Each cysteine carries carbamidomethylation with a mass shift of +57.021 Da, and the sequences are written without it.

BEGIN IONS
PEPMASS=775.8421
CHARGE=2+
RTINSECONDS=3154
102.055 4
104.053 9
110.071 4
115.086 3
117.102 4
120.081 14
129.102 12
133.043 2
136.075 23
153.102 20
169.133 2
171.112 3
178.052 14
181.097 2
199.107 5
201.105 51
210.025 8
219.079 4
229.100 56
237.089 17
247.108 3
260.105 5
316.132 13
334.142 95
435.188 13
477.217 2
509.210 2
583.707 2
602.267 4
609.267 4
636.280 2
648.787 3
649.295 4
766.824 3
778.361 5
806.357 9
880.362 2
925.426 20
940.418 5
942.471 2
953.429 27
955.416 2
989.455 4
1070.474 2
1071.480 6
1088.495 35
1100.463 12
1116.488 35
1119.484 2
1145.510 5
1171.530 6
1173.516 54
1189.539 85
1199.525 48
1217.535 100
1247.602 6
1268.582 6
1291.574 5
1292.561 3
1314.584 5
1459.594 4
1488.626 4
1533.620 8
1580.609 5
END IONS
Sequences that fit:
#1 VCGERGFFYTPMS - 0.99
Molecular formula: C69H99N17O20S2
Calculated mass: 1549.6694 Da
Mass error: +0.2 ppm
Bond coverage: 7 of 12
Source protein: Insulin-2 (Ins2, P01326)
Protein positions: 42-54
Species: Mus musculus
Fragment matches: 237.089 is y(2); 334.142 is y(3); 435.188 is y(4); 1291.574 is y(11); 260.105 is b(2); 602.267 is b(5); 806.357 is b(7); 953.429 is b(8); 477.217 is b(8)^2; 1116.488 is b(9); 1217.535 is b(10); 609.267 is b(10)^2; 1314.584 is b(11); 219.079 is y(2)-H2O; 316.132 is y(3)-H2O; 1199.525 is b(10)-H2O; 648.787 is b(11)-H2O^2; 778.361 is a(7); 925.426 is a(8); 1088.495 is a(9); 1189.539 is a(10); 171.112 is TP-CO internal; 181.097 is TP-H2O internal; 199.107 is TP internal; 201.105 is PM-CO internal; 229.100 is PM internal; 102.055 is E immonium; 104.053 is M immonium; 120.081 is F immonium; 133.043 is C(cam) immonium; 136.075 is Y immonium; 649.295 is b(11)-H2O^2 isotope

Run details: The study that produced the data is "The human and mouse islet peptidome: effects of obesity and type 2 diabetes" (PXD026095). Species listed for the study: Homo sapiens and Mus musculus. Undigested sample; no protease applied. Measured on Q Exactive.